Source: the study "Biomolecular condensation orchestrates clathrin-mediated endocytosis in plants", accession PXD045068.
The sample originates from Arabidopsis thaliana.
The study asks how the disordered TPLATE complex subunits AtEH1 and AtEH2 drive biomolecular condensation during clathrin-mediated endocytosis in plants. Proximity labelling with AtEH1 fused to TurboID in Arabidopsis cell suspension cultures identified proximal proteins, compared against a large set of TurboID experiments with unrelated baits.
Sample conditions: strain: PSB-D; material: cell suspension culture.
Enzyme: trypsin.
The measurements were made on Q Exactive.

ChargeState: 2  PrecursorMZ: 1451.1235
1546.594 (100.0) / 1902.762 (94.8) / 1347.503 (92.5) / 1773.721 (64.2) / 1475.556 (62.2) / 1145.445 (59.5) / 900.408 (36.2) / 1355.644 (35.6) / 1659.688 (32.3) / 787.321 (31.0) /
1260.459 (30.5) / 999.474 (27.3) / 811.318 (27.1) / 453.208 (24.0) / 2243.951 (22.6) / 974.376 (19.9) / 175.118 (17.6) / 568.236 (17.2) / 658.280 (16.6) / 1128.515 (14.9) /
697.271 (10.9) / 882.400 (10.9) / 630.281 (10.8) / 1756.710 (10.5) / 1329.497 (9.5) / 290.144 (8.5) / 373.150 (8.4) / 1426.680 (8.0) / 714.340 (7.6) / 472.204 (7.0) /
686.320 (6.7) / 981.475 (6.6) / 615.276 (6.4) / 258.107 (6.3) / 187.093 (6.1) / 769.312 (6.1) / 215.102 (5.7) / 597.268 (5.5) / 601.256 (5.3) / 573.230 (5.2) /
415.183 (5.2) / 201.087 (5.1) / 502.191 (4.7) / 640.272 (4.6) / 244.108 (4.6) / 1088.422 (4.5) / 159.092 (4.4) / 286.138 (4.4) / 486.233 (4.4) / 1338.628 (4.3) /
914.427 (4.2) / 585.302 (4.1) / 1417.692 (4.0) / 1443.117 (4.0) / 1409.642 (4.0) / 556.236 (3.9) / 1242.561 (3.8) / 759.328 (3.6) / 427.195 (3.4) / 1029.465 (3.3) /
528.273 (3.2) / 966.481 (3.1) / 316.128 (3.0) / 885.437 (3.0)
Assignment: DVAEGWELVENLAQSDGNYNEDYDR, very strong
PTMs: none
Chemical formula: C123H177N33O49
Precursor mass error: -1.7 ppm
Bonds covered: 23 of 24
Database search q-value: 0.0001
Identified fragments:
159.092  immonium W
175.118  y1
201.087  internal AE
215.102  b2
244.108  internal GW
258.107  internal AEG
286.138  b3
290.144  y2
316.128  internal WE
373.150  internal EGW
415.183  b4
453.208  y3
472.204  b5
486.233  internal GWEL
502.191  internal EGWE
568.236  y4
630.281  a6
640.272  b6-H2O
658.280  b6
697.271  y5
759.328  a7
769.312  b7-H2O
787.321  b7
811.318  y6
882.400  b8-H2O
900.408  b8
974.376  y7
981.475  b9-H2O
999.474  b9
1088.422  y8
1128.515  b10
1145.445  y9
1242.561  b11
1260.459  y10
1329.497  y11-H2O
1338.628  b12-NH3
1347.503  y11
1355.644  b12
1409.642  b13-NH3
1426.680  b13
1475.556  y12
1546.594  y13
1659.688  y14
1756.710  y15-NH3
1773.721  y15
1902.762  y16
2243.951  y19